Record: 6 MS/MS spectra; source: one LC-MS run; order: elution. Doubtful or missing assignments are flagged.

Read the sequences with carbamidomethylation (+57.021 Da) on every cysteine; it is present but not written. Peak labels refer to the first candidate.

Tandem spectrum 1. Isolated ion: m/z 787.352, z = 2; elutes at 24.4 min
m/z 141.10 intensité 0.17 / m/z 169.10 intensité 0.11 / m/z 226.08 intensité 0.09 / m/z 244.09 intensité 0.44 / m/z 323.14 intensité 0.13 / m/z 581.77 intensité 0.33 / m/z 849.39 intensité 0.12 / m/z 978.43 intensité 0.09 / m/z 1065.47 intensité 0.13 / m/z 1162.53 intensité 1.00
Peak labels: int. PA-CO 141.10 | int. PA 169.10 | b2-H2O 226.08 | b2 244.09 | b3-H2O 323.14 | y11++ 581.77 | y8 849.39 | y9 978.43 | y10 1065.47 | y11 1162.53
Proposed sequence: ENPAPSESDTQAAEK (90%)
Elemental formula: C63H100N18O29; Cleavages seen: 5 of 14; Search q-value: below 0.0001; Species: Solanum lycopersicum; Stretches of unproven order: E1-N2, P3-A4, S8-K15

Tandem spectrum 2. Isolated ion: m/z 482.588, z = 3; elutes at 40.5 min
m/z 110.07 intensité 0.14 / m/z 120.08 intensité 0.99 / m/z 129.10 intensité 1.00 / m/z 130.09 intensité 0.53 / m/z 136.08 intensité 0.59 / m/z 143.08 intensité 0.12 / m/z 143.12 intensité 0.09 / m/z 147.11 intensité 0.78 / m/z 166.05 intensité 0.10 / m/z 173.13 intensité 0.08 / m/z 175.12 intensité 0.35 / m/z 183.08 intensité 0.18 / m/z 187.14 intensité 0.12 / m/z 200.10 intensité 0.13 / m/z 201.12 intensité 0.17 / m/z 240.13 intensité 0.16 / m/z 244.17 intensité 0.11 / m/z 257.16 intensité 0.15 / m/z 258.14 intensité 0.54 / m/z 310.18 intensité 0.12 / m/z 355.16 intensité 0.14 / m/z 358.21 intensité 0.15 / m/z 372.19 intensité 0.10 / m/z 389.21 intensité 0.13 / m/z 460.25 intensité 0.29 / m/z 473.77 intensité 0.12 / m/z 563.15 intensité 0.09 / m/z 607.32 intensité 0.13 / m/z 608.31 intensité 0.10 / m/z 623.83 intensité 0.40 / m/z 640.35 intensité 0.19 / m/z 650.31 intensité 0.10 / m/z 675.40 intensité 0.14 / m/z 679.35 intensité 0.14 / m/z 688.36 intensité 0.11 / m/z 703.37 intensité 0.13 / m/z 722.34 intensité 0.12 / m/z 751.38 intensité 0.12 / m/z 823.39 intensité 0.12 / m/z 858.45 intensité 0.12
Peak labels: immonium F 120.08 | y1-H2O 129.10 | y1-NH3 130.09 | y1 147.11 | b2-NH3 183.08 | b2 200.10 | y2-H2O 257.16 | y2-NH3 258.14 | y3-NH3 372.19 | y3 389.21 | y4 460.25 | y5 607.32 | y11++ 623.83 | b12++ 650.31 | y12-NH3++ 679.35 | y6 722.34 | y7 823.39
Proposed sequence: AQGRPLTDFANQK (99%)
Elemental formula: C62H100N20O20; Cleavages seen: 7 of 12; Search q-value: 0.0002; Species: Solanum lycopersicum; Stretches of unproven order: A1-Q2, G3-L6, N11-Q12

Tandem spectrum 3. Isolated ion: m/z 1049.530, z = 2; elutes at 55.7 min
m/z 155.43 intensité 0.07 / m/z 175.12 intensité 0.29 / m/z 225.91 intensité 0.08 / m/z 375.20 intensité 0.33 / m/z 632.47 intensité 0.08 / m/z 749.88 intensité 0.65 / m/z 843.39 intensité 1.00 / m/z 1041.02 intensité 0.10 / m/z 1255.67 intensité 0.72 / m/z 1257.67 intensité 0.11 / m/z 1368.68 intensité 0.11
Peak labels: y1 175.12 | y3 375.20 | y13++ 749.88 | y7 843.39 | precursor-NH3++ 1041.02 | b12 1255.67
Proposed sequence: LANSVDLGTLRDPQQDAER (60%)

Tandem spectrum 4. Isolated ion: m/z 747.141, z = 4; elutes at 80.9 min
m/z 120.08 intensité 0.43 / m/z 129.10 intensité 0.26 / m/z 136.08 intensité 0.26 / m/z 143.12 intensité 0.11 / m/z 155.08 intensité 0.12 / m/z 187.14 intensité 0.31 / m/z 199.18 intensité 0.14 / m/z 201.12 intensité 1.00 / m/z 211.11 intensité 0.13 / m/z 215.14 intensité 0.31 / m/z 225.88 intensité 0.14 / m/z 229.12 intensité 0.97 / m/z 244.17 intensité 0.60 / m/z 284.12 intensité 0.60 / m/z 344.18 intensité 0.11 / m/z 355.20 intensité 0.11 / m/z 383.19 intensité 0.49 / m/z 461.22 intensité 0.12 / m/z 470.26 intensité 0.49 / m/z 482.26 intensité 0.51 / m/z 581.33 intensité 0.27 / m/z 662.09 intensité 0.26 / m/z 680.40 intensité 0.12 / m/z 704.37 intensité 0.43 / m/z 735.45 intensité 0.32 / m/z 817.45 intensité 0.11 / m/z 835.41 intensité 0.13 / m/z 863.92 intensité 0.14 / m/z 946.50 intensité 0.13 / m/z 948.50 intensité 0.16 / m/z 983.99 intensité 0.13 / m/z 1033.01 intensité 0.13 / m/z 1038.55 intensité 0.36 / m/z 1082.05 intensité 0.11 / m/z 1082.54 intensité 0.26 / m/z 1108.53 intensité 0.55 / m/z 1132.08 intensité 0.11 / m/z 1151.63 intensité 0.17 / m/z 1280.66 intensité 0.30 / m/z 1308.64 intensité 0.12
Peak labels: y1-H2O 129.10 | int. PG 155.08 | a2 201.12 | b2-H2O 211.11 | b2 229.12 | y2 244.17 | int. PGE 284.12 | y3-H2O 355.20 | int. PGEV 383.19 | y4 470.26 | int. PGEVV 482.26 | int. PGEVVV 581.33 | y6 704.37 | y7 835.41 | y8 948.50 | y19++ 1082.05 | y19++ iso1 1082.54 | y9 1108.53 | y11 1308.64
Proposed sequence: EVLPGEVVVVDKEGVQSICLMPHPEPK (90%)
Elemental formula: C132H217N33O41S2; Cleavages seen: 9 of 26; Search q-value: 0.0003; Species: Solanum lycopersicum; Stretches of unproven order: E1-V2, L3-V8, V9-Q16, S17-I18, P22-H23, P24-E25, P26-K27

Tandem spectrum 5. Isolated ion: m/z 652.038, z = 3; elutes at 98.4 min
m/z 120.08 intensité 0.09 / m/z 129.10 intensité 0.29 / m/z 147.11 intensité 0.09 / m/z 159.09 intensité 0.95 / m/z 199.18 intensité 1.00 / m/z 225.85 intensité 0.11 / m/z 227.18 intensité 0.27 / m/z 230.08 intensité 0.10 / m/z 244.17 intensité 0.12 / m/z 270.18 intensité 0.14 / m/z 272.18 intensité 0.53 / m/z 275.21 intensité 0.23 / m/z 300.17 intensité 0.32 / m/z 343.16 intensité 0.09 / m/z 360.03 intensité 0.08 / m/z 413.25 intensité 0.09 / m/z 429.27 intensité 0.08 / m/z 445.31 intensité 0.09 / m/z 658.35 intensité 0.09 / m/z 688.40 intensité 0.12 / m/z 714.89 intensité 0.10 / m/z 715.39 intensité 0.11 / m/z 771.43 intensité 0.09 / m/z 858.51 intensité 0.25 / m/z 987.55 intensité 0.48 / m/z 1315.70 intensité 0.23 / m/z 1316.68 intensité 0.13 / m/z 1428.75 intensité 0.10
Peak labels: y1-H2O 129.10 | y1 147.11 | immonium W 159.09 | a2 199.18 | b2 227.18 | int. DN 230.08 | int. LW-CO 272.18 | y2 275.21 | int. LW 300.17 | int. LDN 343.16 | b3 413.25 | y4 445.31 | y12++ 658.35 | y6 688.40 | y13++ 714.89 | y13++ iso1 715.39 | y14++ 771.43 | y8 858.51 | y9 987.55 | y12 1315.70 | y13 1428.75
Proposed sequence: LLWLLDNVEGLNEAVKK (99%)
Elemental formula: C90H148N22O26; Cleavages seen: 10 of 16; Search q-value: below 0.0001; Species: Solanum lycopersicum; Stretches of unproven order: D6-V8, G10-L11, N12-E13, A14-V15

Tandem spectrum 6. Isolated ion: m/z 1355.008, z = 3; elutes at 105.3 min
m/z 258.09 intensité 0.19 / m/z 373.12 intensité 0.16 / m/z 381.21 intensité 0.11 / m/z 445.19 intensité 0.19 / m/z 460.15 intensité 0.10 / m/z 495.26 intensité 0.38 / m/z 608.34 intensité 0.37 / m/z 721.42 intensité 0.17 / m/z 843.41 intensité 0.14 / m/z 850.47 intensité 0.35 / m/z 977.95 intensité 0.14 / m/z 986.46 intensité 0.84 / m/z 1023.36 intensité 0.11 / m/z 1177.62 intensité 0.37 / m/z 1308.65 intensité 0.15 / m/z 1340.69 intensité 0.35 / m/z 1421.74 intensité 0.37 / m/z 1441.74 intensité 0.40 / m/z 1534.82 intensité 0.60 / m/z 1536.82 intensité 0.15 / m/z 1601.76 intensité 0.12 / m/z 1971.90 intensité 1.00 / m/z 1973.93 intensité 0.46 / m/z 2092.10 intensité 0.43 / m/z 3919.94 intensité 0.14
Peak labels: int. PC 258.09 | int. PCD 373.12 | y3 381.21 | b4 445.19 | int. PCDS 460.15 | y4 495.26 | y5 608.34 | y6 721.42 | b8 843.41 | y7 850.47 | y17-NH3++ 977.95 | y17++ 986.46 | y10 1177.62 | b12 1308.65 | y11 1340.69 | b13 1421.74 | y12 1441.74 | b14 1534.82 | y17 1971.90 | b20 2092.10
Proposed sequence: LDSEIGDLLQSHLISSNGIVPCDSATYNNVEILNSFK (90%)
Elemental formula: C176H280N46O62S; Cleavages seen: 14 of 36; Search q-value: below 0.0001; Species: Solanum lycopersicum; Stretches of unproven order: L1-E4, I5-L8, L9-H12, S15-V20, P21-A25, N28-V30, S35-K37

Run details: Sample origin: Solanum lycopersicum. Conditions of this sample: strain: Micro-Tom; material: stamens from 10 mm floral buds. enzyme=trypsin. What were the spectra measured on? Q Exactive.